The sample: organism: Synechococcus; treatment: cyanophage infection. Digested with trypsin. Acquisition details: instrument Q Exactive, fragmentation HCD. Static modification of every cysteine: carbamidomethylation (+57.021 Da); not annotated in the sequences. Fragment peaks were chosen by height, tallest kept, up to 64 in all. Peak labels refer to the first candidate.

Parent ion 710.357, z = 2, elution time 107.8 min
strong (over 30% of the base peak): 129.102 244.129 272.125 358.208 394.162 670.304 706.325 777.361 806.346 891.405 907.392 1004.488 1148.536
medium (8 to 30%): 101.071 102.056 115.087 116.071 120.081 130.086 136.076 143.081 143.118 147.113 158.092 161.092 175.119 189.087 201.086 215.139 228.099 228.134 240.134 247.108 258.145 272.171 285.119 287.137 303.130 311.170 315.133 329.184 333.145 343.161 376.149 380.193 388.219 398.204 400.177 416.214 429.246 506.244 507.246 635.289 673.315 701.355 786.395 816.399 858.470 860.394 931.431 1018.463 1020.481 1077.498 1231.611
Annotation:
- 147.113: y1+
- 506.244: y4+
- 635.289: y5+
- 706.325: y6+
- 777.361: y7+
- 891.405: y8+
- 1004.488: y9+
- 1231.611: y12+
- 189.087: b2+
- 303.130: b4+
- 416.214: b5+
- 129.102: y1-H2O+
- 130.086: y1-NH3+
- 258.145: y2-H2O+
- 228.099: b3-H2O+
- 285.119: b4-H2O+
- 398.204: b5-H2O+
- 161.092: a2+
- 388.219: a5+
- 228.134: int GGL
- 272.125: int AAE
- 329.184: int TGGL
- 102.056: Imm-E
What it could be:
1) STGGLLNAAETEEK, 0.90
Share of listed intensity explained: 39%
Precursor neutral mass: 1418.699 Da
Cleavage: one end was not made by the enzyme